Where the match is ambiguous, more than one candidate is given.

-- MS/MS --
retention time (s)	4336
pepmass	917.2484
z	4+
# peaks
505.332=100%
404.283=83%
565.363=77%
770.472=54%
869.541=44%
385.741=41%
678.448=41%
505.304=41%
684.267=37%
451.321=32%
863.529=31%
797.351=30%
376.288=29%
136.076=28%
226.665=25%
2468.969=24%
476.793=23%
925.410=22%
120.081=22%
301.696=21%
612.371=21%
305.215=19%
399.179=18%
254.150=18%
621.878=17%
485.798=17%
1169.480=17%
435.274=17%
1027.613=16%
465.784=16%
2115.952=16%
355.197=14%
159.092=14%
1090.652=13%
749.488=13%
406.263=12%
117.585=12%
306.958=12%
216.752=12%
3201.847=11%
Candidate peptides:
1. (+304.21)-TVPPAVTGITFLSGGQSEEEASINLNAINK(+304.21) (90%)
PTMs: a TMTpro tag on the N-terminus and a TMTpro tag on K30
Chemical formula: C149[13C]14H267N37[15N]4O53
Error: -4.5 ppm
Cleavages seen: 11 of 29
Protein match: Fructose-bisphosphate aldolase A (ALDOA, P04075)
Protein positions: 260-289
Species: Homo sapiens
Precursor neutral mass: 3664.964 Da
Residues whose order the peaks leave open: P3-A5, T7-G8, I9-I23, N24-L25
Labelled peaks:
ion	m/z
y1	451.321
y2	565.363
y3	678.448
y4	749.488
y5	863.529
y7	1090.652
b1	406.263
b2	505.332
b5	770.472
b6	869.541
b8	1027.613
immonium F	120.081
tag ion	305.215

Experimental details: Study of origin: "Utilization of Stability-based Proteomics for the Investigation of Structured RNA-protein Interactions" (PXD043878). This one is from Homo sapiens. Experimental condition: strain: LNCaP; material: nuclear lysate. The protease used was trypsin. Acquisition: HCD on Orbitrap Exploris 480.